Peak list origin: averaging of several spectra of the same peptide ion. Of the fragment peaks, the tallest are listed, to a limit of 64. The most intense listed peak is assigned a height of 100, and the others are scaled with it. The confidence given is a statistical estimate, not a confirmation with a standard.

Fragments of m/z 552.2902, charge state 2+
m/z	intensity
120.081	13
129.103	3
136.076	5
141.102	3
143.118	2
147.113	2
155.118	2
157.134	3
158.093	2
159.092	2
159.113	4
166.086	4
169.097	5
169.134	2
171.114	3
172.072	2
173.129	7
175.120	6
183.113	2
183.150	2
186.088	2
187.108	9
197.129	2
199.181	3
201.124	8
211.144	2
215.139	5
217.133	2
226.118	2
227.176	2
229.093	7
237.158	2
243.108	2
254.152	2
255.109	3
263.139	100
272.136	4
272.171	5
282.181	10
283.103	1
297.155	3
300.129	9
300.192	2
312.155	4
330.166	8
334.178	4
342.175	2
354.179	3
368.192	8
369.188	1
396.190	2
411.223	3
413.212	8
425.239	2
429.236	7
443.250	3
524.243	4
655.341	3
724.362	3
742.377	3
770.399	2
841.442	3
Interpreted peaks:
ion	m/z
y1 +F	166.086
y2 +P	263.139
y3 +A	334.178
b2 +VS	187.108
b3 +L	300.192
b4 +E	429.236
b8	770.399
b9 +A	841.442
b2-H2O	169.097
b3-H2O	282.181
b4-H2O	411.223
a2	159.113
internal LG-CO	143.118
internal NA-CO	158.093
internal LG	171.114
internal GN	172.072
internal SL-CO	173.129
internal SL-H2O	183.113
internal NA	186.088
internal SL	201.124
internal GGN	229.093
internal GNA	243.108
internal GGNA	300.129
internal SLE-H2O	312.155
internal SLE	330.166
internal LGGN	342.175
internal SLEL	443.250
immonium F	120.081
Sequence: VSLELGGNAPF
Est. probability: 99%
Could also be: n/a
Modifications: none | Chemical formula: C50H78N12O16 | Calculated mass: 1102.5659 Da | Explained intensity: 69% | Cleavages seen: 6 of 10 | Protein: Succinate-semialdehyde dehydrogenase [NADP(+)] GabD (gabD, P25526) | Protein positions: 252-262 | Species: Escherichia coli | Order not fixed by the main ion series: V1-S2, L5-N8

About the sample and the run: Sampled organism(s): Escherichia coli. The spectra were recorded with HCD fragmentation.